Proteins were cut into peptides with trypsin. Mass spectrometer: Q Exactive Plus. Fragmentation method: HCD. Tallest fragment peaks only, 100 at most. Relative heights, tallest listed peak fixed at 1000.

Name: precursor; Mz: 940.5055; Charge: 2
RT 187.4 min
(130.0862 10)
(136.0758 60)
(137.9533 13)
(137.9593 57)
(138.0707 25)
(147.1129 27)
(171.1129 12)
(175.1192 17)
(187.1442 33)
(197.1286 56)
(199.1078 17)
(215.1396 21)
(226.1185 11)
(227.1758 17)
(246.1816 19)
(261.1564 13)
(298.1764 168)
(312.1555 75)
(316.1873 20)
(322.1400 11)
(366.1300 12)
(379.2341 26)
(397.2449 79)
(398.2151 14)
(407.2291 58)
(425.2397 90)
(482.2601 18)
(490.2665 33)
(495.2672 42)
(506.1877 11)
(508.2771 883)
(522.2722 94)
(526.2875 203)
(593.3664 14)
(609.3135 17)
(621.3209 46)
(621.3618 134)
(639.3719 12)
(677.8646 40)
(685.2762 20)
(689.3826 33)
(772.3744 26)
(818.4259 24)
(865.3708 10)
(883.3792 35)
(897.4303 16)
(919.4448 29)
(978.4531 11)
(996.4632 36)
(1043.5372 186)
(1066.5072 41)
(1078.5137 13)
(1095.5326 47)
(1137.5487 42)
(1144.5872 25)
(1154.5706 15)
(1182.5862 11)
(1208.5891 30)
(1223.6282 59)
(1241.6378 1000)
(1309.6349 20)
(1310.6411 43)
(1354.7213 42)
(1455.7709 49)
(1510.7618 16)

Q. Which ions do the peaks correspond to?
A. 147.1129 [y1] | 246.1816 [y2] | 689.3826 [y6] | 818.4259 [y7] | 1043.5372 [y9] | 522.2722 [y9++] | 1144.5872 [y10] | 1241.6378 [y11] | 621.3209 [y11++] | 1354.7213 [y12] | 677.8646 [y12++] | 1455.7709 [y13] | 312.1555 [b3] | 425.2397 [b4] | 526.2875 [b5] | 639.3719 [b6] | 130.0862 [y1-NH3] | 1223.6282 [y11-H2O] | 407.2291 [b4-H2O] | 508.2771 [b5-H2O] | 621.3618 [b6-H2O] | 397.2449 [a4] | 171.1129 [internal PT-CO] | 187.1442 [internal TI-CO] | 197.1286 [internal TI-H2O] | 199.1078 [internal PT] | 215.1396 [internal TI] | 226.1185 [internal PQ] | 298.1764 [internal TIT-H2O] | 316.1873 [internal TIT] | 685.2762 [internal PQENTD]

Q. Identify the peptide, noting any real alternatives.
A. [-17.0265]-QVTITIPTPQENTDIVK
Certainty: 99%

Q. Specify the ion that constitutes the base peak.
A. m/z 1241.6378 is due to y11, that is, the last 11 residues (PTPQENTDIVK), charge 1+.

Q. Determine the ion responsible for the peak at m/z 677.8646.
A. m/z 677.8646 is due to y12++, that is, the last 12 residues (IPTPQENTDIVK), charge 2+.